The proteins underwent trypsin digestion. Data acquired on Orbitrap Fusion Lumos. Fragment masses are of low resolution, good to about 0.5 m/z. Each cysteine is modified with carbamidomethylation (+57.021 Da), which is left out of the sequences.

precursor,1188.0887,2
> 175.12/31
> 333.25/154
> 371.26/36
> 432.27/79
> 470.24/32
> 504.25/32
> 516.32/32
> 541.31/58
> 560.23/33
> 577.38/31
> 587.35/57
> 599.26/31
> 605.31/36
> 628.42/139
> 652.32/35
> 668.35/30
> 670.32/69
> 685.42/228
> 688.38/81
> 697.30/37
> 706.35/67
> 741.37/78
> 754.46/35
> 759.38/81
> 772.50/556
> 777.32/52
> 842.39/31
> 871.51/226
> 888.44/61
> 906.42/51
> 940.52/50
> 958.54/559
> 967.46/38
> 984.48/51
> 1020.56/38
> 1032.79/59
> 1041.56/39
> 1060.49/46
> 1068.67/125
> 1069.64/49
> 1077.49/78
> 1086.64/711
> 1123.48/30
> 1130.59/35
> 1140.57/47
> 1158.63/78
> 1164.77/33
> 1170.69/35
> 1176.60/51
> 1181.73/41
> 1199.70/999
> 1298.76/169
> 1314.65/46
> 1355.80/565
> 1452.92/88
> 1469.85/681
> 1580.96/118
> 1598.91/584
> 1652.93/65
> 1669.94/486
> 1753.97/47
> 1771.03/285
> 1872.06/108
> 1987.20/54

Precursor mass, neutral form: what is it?
Neutral mass: 2374.163 Da; formula: (m/z − 1.00728) × 2.

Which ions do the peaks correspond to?
y12 at 1199.70 | y11 at 1086.64 | y15 at 1469.85 | y16 at 1598.91 | y14 at 1355.80 | y10 at 958.54 | y8 at 772.50 | y17 at 1669.94 | y18 at 1771.03 | y7 at 685.42 | y9 at 871.51 | y13 at 1298.76 | y3 at 333.25 | y6 at 628.42 | y11-H2O at 1068.67 | y16-H2O at 1580.96 | y19 at 1872.06 | y15-NH3 at 1452.92 | b7-H2O at 688.38 | b8-H2O at 759.38 | y4 at 432.27 | b11 at 1077.49 | b12-H2O at 1158.63 | b7 at 706.35 | y17-NH3 at 1652.93 | b9-H2O at 888.44 | b6-H2O at 587.35 | y20 at 1987.20 | b8 at 777.32 | b9 at 906.42 | b12 at 1176.60 | y10-H2O at 940.52 | y18-NH3 at 1753.97 | b11-NH3 at 1060.49 | y12-H2O at 1181.73 | b10 at 1020.56 | b4-H2O at 371.26 | b6 at 605.31 | y8-H2O at 754.46 | b5 at 504.25 | y1 at 175.12 | a6 at 577.38 | y7-NH3 at 668.35

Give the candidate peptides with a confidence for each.
AESTDTTAENGVIQSVSGPVVSAR
ID confidence: very high, 99%
Runners-up: none

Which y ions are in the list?
y1, y3, y4, y6, y7, y8, y9, y10, y11, y12, y13, y14, y15, y16, y17, y18, y19 and y20.

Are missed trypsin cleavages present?
Missed sites: 0.

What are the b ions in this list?
b5, b6, b7, b8, b9, b10, b11 and b12.

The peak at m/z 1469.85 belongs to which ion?
Ion y15 is the peak at m/z 1469.85: the last 15 residues (NGVIQSVSGPVVSAR), charge 1+.